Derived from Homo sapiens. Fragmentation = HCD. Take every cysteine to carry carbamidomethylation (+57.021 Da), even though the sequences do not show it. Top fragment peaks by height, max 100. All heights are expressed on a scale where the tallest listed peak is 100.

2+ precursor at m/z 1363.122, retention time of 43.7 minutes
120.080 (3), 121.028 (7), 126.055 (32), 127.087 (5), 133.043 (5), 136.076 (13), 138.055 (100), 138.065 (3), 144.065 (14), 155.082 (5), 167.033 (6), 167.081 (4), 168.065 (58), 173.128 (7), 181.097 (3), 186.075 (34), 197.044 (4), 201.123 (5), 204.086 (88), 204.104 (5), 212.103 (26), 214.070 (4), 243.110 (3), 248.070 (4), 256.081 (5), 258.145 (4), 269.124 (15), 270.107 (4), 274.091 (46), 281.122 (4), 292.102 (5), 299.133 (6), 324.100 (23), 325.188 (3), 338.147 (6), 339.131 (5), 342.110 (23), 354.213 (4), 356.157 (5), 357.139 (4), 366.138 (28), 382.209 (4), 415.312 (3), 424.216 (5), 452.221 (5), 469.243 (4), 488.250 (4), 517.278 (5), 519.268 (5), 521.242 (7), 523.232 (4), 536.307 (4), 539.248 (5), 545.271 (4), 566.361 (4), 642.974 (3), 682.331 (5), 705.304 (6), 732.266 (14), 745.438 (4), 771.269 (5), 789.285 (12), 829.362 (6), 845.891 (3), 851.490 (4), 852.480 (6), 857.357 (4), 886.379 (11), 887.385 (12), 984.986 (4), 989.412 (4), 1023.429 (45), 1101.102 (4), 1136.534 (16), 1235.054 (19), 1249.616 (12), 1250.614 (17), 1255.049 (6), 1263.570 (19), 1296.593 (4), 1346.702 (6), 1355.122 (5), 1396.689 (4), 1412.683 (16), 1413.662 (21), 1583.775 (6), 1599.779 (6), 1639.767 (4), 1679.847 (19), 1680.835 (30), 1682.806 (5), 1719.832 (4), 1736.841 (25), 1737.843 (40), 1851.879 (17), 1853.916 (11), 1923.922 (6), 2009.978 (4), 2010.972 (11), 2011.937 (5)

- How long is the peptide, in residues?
  25 amino acid residues.

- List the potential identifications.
    SLGPNSCSAN(deam)GPGLYLIHGPNLYCY, confident

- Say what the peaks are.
  133.043 immonium C(cam); 136.076 immonium Y; 173.128 a_2+; 201.123 b_2+; 212.103 internal GPG; 258.145 b_3+; 269.124 internal GPN; 325.188 internal PNL; 342.110 y_2+; 356.157 internal GPNS; 382.209 internal LGPN; 452.221 b_5-NH3+; 469.243 b_5+; 488.250 internal PNLY; 539.248 b_6-NH3+; 829.362 y_6+; 857.357 b_9-NH3+; 886.379 y_7+; 887.385 y_7+ iso1; 989.412 b_10+; 1023.429 y_8+; 1136.534 y_9+; 1249.616 y_10+; 1250.614 y_10+ iso1; 1263.570 b_24-H2O++; 1412.683 y_11+; 1679.847 y_14+; 1719.832 y_15-NH3+; 1736.841 y_15+; 1737.843 y_15+ iso1; 1851.879 y_16+; 2009.978 y_18+